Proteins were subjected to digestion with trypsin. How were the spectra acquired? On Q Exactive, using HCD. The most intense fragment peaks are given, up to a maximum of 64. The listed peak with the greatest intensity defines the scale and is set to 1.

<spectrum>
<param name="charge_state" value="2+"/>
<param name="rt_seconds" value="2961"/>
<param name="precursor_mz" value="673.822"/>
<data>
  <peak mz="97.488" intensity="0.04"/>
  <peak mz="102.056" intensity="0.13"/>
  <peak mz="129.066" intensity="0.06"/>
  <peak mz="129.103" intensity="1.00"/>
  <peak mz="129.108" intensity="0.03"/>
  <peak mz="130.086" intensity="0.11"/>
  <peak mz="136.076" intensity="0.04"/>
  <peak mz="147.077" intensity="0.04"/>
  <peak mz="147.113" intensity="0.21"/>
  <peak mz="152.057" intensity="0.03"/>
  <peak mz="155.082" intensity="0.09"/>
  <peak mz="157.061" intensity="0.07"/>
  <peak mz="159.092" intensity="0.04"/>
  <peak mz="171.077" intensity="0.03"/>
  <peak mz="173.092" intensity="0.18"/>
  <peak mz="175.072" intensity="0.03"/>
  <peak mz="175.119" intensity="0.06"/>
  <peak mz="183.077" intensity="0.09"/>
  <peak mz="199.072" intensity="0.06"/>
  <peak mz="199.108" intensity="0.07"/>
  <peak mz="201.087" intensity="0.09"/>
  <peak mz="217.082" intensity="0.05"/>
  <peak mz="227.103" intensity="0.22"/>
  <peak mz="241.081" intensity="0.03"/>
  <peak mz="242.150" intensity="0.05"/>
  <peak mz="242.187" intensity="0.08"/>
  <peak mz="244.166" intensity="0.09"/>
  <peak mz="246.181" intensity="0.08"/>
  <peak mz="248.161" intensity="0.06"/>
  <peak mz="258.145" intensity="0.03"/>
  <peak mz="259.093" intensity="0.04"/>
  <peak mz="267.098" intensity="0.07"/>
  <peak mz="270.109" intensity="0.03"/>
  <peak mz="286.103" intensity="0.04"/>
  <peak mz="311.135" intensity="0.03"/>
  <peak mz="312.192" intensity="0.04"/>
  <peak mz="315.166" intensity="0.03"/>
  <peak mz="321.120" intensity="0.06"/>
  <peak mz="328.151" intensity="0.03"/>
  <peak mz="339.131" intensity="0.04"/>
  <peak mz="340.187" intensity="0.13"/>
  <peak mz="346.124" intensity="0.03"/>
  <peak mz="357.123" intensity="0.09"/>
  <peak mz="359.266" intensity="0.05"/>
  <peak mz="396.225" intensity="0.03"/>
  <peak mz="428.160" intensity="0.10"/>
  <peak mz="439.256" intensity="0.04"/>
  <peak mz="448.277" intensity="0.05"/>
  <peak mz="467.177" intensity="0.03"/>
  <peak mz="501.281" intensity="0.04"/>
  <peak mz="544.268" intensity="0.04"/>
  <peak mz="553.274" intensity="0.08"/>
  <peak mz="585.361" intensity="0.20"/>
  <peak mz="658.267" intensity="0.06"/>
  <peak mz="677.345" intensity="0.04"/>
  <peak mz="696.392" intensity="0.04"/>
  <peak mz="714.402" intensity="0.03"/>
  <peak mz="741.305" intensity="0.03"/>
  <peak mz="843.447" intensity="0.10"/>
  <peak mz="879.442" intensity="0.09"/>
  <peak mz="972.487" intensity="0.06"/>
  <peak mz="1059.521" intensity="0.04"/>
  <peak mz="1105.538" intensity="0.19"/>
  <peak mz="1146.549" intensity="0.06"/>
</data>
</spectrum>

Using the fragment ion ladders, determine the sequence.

Precursor m/z = 673.822, charge = 2+, neutral mass = 1345.629 Da.

For the y series, read from the C-terminus and start from water plus a proton (19.018):
y1 147.113: +128.095 = K
y2 246.181: +99.068 = V
y3 359.266: +113.085 = L/I
y5 585.361: +226.095 = a gap, perhaps E + P
y6 714.402: +129.041 = E
y7 843.447: +129.045 = E
y8 972.487: +129.040 = E
y9 1059.521: +87.034 = S
y10 1146.549: +87.028 = S
Last y -> MH+ (whole peptide): 200.09 = a gap, perhaps A + E

Combined: <200.09>SSEEE<226.095>LVK. These steps give only the mass of each gap. Mass does not tell L from I, so L stands for either.

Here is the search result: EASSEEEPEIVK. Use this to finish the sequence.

200.09 = EA (calculated 200.080)
226.095 = PE (calculated 226.095)
Whole peptide: calculated 1345.625 Da, measured 1345.629.

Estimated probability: 99%
Peak assignments: a1 at 102.056, y1-H2O at 129.103, y1-NH3 at 130.086, y1 at 147.113, a2 at 173.092, b2-H2O at 183.077, b2 at 201.087, y2 at 246.181, b3-H2O at 270.109, internal PEI at 340.187, internal SEE at 346.124, y3 at 359.266, internal PEIV at 439.256, y5 at 585.361, y6-H2O at 696.392, y6 at 714.402, y7 at 843.447, y8 at 972.487, y9 at 1059.521, y10 at 1146.549